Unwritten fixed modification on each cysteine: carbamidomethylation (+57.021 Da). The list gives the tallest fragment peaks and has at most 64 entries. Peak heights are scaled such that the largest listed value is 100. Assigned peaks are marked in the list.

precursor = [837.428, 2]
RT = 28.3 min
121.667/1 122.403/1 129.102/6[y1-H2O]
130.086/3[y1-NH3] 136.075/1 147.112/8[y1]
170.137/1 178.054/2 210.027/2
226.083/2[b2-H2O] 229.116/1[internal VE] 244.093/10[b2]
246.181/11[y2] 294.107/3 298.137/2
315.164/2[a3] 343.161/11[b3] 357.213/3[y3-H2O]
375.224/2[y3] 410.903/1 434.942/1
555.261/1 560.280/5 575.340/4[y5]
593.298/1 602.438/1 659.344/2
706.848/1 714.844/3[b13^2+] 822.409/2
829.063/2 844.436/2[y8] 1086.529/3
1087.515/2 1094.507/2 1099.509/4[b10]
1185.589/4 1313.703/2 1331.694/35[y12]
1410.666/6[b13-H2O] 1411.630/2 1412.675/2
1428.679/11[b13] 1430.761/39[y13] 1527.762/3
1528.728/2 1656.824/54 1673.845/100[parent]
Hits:
1. QDVPSFRPGDTVEVK (0.99)
Explained intensity: 71%
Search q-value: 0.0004
Measured neutral mass: 1672.841 Da

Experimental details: Digest: trypsin. The mass spectrometer was Q Exactive Plus.